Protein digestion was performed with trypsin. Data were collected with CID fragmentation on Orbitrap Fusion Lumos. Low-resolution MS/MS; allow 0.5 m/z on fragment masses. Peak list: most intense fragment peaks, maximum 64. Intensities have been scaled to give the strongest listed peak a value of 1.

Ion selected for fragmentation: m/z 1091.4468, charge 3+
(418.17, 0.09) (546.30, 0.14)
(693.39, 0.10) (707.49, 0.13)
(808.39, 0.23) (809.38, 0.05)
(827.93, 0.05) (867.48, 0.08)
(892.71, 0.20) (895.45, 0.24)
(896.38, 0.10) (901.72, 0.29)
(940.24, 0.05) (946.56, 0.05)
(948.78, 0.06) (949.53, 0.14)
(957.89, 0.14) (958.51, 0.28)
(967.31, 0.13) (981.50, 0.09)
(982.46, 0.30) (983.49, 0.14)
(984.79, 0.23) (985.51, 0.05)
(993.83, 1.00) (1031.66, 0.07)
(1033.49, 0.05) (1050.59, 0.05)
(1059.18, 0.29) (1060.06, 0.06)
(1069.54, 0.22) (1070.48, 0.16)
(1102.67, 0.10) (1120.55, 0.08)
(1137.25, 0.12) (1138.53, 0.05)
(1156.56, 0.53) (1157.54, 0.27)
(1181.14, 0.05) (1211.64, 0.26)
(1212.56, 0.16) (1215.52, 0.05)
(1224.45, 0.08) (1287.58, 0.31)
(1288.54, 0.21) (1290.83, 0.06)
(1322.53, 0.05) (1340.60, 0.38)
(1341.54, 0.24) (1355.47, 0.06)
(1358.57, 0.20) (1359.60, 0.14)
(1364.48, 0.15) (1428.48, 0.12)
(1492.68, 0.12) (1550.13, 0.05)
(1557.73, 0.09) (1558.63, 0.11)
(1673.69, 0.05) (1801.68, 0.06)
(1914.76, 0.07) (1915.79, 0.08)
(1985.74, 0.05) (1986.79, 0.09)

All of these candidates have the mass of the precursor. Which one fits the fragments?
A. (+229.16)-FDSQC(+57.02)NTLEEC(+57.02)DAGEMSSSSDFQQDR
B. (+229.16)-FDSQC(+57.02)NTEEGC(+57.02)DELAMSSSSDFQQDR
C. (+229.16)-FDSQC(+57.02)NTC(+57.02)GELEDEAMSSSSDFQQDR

Choice B ((+229.16)-FDSQC(+57.02)NTEEGC(+57.02)DELAMSSSSDFQQDR). b and y ions matched to peaks: 13 for A, 21 for B and 16 for C.

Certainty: 99%
What each peak is:
418.17  y3
546.30  y4
693.39  y5
707.49  b4
808.39  y6
809.38  y6 isotope
867.48  b5
895.45  y7
896.38  y7 isotope
901.72  b13^2
957.89  b14^2 or y17-H2O^2
967.31  y17^2
981.50  b6
982.46  y8
983.49  y8 isotope
993.83  b15^2
1031.66  y18^2
1059.18  b16^2
1069.54  y9
1070.48  y9 isotope
1102.67  b17^2
1138.53  y10-H2O
1156.56  y10
1157.54  y10 isotope
1211.64  b8
1212.56  b8 isotope
1287.58  y11
1288.54  y11 isotope
1290.83  b21^2
1322.53  b9-H2O
1340.60  b9
1358.57  y12
1359.60  y12 isotope
1364.48  b22^2
1428.48  b23^2
1557.73  b11
1558.63  b11 isotope
1801.68  b13
1985.74  b15